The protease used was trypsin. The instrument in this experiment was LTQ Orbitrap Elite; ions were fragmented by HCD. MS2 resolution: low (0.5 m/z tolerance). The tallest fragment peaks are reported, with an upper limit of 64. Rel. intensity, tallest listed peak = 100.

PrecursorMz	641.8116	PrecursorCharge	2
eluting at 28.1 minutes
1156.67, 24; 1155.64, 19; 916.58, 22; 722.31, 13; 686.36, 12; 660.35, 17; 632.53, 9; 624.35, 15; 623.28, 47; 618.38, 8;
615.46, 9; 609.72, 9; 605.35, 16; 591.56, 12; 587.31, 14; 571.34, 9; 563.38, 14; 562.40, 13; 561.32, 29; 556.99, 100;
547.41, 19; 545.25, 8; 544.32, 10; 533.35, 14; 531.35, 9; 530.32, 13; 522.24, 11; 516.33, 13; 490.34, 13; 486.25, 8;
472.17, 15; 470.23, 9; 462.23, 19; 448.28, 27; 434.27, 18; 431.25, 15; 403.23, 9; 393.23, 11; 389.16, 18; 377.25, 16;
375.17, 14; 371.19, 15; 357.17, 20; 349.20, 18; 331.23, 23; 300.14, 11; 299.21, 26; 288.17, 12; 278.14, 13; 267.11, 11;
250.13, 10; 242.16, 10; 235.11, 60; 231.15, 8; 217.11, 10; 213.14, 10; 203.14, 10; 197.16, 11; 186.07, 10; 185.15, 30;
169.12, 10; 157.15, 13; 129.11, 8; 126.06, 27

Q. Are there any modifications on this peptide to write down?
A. No, none.

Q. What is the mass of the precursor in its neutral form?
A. Mass (neutral) 1281.609 Da, computed as (m/z − 1.00728) × 2.

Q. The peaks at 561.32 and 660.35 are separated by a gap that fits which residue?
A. That is a gap of 99.03, so it matches valine (V) (residue mass 99.07).

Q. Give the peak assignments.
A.
- y2 +TD, 235.11
- y4 +GT, 393.23
- y5 +E, 522.24
- y6 +T, 623.28
- y7 +V, 722.31
- b2 +IA, 185.15
- b3 +N, 299.21
- b4 +Y, 462.23
- b5 +V, 561.32
- b6 +V, 660.35
- y2-H2O, 217.11
- y4-H2O, 375.17
- b5-NH3, 544.32
- a2, 157.15
- a4, 434.27
- a5, 533.35
- b5 iso1, 562.40
- y6 iso1, 624.35

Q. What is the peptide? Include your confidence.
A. {"IANYVVTEGTTD": "99%"}

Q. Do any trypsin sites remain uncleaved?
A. The peptide contains none.

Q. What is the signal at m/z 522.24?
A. m/z 522.24 corresponds to y5, i.e. the last 5 residues (EGTTD), charge 1+.

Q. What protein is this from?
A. SLH domain-containing protein (Ccel_3398, B8I1Q1, Ruminiclostridium cellulolyticum), residues 257 to 268.